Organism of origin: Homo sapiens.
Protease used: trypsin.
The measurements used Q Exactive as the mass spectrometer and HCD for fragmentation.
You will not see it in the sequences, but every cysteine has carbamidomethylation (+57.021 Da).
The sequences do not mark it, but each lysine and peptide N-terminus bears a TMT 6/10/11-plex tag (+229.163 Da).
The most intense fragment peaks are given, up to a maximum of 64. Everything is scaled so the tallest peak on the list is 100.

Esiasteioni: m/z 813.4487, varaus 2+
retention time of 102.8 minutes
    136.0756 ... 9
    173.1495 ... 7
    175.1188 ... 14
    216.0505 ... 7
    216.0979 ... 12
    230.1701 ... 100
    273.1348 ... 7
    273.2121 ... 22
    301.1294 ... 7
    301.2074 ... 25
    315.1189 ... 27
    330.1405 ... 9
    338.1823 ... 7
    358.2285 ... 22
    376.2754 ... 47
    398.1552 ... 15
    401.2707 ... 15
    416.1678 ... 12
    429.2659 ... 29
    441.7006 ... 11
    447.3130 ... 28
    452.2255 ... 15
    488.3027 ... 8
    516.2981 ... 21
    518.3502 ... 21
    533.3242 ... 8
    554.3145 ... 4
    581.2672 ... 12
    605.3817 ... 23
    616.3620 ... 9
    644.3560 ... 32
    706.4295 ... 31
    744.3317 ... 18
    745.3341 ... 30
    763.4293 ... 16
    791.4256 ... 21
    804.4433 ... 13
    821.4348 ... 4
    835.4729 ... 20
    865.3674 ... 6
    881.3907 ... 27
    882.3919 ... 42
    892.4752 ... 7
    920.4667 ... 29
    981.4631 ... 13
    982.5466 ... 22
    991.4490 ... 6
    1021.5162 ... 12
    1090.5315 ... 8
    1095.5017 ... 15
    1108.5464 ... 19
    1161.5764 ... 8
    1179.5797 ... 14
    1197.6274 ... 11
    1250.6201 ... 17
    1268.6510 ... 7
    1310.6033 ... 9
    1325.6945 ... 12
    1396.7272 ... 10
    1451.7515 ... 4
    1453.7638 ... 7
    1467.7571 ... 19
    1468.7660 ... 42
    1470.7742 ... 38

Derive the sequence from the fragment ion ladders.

The precursor at m/z 813.4487, charge 2+, has a neutral mass of 1624.883 Da.

y series, read from the C-terminus, starting from water plus a proton (19.018):
y1 376.2754: +357.2576 = K(+229.16)
y2 447.3130: +71.0376 = A
y3 518.3502: +71.0372 = A
y4 605.3817: +87.0315 = S
y5 706.4295: +101.0478 = T
y6 835.4729: +129.0434 = E
y7 982.5466: +147.0737 = F
y9 1197.6274: +215.0808 = possibly N + T, or Q + S
y? 1325.6945: +128.0671 = possibly Q, or A + G
Final y -> MH+: 300.20 = A with the terminal +229.16

b series | from N-terminus | start H+ (1.007):
b1 301.2074: +300.2001 = A with the terminal +229.16
b2 358.2285: +57.0211 = G
b3 429.2659: +71.0374 = A
b4 516.2981: +87.0322 = S
b5 644.3560: +128.0579 = Q
b6 791.4256: +147.0696 = F
b7 920.4667: +129.0411 = E
b8 1021.5162: +101.0495 = T
b9 1108.5464: +87.0302 = S
b10 1179.5797: +71.0333 = A
b11 1250.6201: +71.0404 = A
From the end of the b ladder to the whole peptide (MH+, less water): 357.26 = K(+229.16)

Peptide matched to the spectrum: AGASQFETSAAK, computed mass 1624.883 Da.

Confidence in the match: almost certain
Ion assignments:
y1 376.28
y2 447.31
y3 518.35
y4 605.38
y5 706.43
y6 835.47
y7 982.55
y9 1197.63
y11 1325.69
b1 301.21
b2 358.23
b3 429.27
b4 516.30
b5 644.36
b6 791.43
b7 920.47
b8 1021.52
b9 1108.55
b10 1179.58
b11 1250.62
b9-H2O 1090.53
b10-H2O 1161.58
a1 273.21
a3 401.27
a4 488.30
a5 616.36
a6 763.43
a7 892.48
prec-H2O++ 804.44
int SQ 216.10
intact tag 230.17